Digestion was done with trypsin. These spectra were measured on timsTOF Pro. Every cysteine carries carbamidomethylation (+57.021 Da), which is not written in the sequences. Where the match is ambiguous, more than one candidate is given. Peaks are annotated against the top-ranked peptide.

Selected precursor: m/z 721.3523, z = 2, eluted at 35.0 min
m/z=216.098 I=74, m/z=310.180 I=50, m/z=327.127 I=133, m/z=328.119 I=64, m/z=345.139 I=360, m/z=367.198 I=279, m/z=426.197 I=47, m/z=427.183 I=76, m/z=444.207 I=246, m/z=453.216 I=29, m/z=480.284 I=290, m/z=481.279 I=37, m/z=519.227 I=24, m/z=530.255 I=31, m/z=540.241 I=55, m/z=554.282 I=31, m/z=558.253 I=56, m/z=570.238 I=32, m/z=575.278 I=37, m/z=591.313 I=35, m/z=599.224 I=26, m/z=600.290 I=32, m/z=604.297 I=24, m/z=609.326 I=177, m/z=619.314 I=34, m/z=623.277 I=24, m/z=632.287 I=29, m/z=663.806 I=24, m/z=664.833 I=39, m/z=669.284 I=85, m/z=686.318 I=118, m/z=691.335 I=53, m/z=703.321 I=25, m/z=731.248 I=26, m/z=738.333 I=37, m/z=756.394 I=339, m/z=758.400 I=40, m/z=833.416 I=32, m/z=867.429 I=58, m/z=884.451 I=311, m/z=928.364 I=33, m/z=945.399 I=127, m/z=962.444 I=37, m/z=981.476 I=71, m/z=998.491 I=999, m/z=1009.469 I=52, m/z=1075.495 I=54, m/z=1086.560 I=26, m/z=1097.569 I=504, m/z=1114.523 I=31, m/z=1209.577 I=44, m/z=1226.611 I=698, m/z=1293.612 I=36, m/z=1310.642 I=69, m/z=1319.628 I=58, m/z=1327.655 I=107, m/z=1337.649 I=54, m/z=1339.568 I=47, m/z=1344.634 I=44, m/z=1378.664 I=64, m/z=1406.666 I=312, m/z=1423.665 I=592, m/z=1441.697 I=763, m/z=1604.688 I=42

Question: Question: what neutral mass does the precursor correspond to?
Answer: With 1.00728 as the proton mass, (m/z − 1.00728) × 2 = 1440.690 Da.

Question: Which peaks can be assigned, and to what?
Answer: 310.180 (y2), 367.198 (y3), 480.284 (y4), 609.326 (y5), 756.394 (y6), 884.451 (y7), 998.491 (y8), 1097.569 (y9), 1226.611 (y10), 1327.655 (y11), 216.098 (b2), 345.139 (b3), 444.207 (b4), 558.253 (b5), 686.318 (b6), 1075.495 (b9), 591.313 (y5-H2O), 867.429 (y7-NH3), 981.476 (y8-NH3), 1209.577 (y10-NH3), 1310.642 (y11-NH3), 327.127 (b3-H2O), 328.119 (b3-NH3), 426.197 (b4-H2O), 427.183 (b4-NH3), 540.241 (b5-H2O), 669.284 (b6-NH3), 945.399 (b8-NH3), 1114.523 (b10-H2O), 530.255 (a5), 1441.697 (p)

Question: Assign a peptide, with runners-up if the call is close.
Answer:
1. NTEVNQFELGYK (confidence 0.99)

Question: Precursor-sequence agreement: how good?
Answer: The deviation from the calculated m/z of 721.3515 is +1.1 ppm.

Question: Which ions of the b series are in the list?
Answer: b2, b3, b4, b5, b6 and b9.